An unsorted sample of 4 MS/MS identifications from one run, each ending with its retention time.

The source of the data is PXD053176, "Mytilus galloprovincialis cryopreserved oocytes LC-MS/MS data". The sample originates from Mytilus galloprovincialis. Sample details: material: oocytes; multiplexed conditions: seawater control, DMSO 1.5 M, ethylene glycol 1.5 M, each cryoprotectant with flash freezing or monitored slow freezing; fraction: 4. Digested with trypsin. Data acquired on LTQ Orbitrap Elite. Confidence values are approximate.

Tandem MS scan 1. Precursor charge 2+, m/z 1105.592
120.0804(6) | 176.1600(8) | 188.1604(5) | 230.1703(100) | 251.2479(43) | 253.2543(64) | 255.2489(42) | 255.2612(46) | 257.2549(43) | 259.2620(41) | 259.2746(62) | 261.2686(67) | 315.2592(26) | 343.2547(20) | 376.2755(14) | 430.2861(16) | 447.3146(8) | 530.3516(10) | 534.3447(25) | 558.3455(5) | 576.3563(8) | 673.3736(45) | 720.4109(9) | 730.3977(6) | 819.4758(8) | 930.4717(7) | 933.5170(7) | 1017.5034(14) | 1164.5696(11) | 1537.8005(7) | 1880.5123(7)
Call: (+229.16)-ISQN(+0.98)GAESFINVAN(+0.98)SAK(+229.16)
ID confidence: secure, 99%
Assignments: {"230.1703": "intact tag", "673.3736": "b4", "315.2592": "a1", "534.3447": "y3", "343.2547": "b1", "430.2861": "b2", "376.2755": "y1", "1017.5034": "b8", "1164.5696": "b9", "530.3516": "a3", "720.4109": "y5", "819.4758": "y6", "447.3146": "y2", "1537.8005": "y13", "933.5170": "y7", "930.4717": "b7", "730.3977": "b5", "120.0804": "imm F", "558.3455": "b3"}
tR = 141.5 min

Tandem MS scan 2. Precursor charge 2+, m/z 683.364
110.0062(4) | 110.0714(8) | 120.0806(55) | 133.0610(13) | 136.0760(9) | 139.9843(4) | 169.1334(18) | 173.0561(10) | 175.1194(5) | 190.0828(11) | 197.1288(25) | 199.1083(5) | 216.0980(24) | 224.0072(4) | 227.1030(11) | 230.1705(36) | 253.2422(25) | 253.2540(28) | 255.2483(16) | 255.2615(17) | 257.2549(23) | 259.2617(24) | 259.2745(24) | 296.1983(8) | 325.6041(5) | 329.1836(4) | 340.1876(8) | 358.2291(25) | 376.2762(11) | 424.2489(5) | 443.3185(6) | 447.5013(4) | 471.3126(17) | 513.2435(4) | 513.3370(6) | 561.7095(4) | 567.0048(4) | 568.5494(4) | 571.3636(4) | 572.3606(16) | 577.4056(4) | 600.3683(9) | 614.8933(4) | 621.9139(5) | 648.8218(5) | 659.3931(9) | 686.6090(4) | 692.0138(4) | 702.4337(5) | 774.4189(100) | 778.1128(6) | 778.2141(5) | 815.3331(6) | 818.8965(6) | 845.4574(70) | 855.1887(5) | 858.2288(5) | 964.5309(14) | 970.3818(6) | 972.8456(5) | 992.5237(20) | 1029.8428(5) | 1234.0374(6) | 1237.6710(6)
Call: (+229.16)-QITSDAFALGN
ID confidence: secure, 99%
Assignments: {"774.4189": "b5", "845.4574": "b6", "120.0806": "imm F", "230.1705": "intact tag", "358.2291": "b1", "992.5237": "b7", "471.3126": "b2", "572.3606": "b3", "964.5309": "a7", "133.0610": "y1", "190.0828": "y2", "173.0561": "y2-NH3", "659.3931": "b4", "443.3185": "a2"}
tR = 137.2 min

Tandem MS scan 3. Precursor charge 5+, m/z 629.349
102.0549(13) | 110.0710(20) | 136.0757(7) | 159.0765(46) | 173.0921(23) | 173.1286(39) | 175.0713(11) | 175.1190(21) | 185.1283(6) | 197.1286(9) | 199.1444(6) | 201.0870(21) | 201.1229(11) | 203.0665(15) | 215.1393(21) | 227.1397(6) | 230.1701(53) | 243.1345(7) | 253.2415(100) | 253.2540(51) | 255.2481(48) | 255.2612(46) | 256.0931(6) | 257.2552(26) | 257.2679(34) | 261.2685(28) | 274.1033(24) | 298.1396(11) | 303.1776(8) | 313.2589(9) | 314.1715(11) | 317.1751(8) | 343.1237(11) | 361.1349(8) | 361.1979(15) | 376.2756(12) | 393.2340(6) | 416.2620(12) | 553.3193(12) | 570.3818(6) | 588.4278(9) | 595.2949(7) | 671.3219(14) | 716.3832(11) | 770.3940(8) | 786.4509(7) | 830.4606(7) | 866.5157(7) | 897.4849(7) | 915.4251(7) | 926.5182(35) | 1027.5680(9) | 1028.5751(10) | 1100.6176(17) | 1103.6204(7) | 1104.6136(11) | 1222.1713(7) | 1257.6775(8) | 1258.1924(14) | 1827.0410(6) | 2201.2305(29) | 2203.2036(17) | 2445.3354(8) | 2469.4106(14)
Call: SADSLAEIEEQEK(+229.16)VK(+229.16)TPLYHIQR
ID confidence: secure, 99%
Assignments: {"230.1701": "intact tag", "159.0765": "b2", "926.5182": "y7", "274.1033": "b3", "175.1190": "y1", "110.0710": "imm H", "2469.4106": "y16", "102.0549": "imm E", "416.2620": "y3", "553.3193": "y4", "343.1237": "b4-H2O", "314.1715": "internal-LAE", "716.3832": "y5", "1028.5751": "y8 M+1", "1027.5680": "y8", "303.1776": "y2", "361.1349": "b4", "136.0757": "imm Y", "256.0931": "b3-H2O"}
tR = 113.6 min

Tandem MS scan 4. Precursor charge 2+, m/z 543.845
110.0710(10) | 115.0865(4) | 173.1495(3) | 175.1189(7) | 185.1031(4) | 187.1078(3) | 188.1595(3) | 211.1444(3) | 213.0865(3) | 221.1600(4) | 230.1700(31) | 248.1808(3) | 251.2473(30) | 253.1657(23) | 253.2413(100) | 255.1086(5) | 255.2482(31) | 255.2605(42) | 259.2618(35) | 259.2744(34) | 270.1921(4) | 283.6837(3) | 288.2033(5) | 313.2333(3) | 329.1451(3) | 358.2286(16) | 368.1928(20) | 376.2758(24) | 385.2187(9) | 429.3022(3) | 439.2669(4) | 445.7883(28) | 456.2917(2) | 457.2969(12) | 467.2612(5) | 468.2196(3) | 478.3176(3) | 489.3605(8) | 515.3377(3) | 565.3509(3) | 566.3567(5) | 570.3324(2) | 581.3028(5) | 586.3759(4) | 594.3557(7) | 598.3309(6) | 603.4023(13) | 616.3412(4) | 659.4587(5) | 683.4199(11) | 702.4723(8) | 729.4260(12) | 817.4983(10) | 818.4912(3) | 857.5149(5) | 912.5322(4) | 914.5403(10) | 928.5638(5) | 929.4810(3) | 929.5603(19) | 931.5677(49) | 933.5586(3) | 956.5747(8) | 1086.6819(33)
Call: LRDVNIK(+229.16)
ID confidence: secure, 99%
Assignments: {"1086.6819": "prec", "230.1700": "intact tag", "376.2758": "y1", "253.1657": "b2-NH3", "368.1928": "b3-NH3", "603.4023": "y3", "817.4983": "y5", "385.2187": "b3", "489.3605": "y2", "956.5747": "y6-NH3", "702.4723": "y4", "598.3309": "b5", "467.2612": "b4-NH3", "581.3028": "b5-NH3", "586.3759": "y3-NH3", "270.1921": "b2", "570.3324": "a5"}
tR = 55.8 min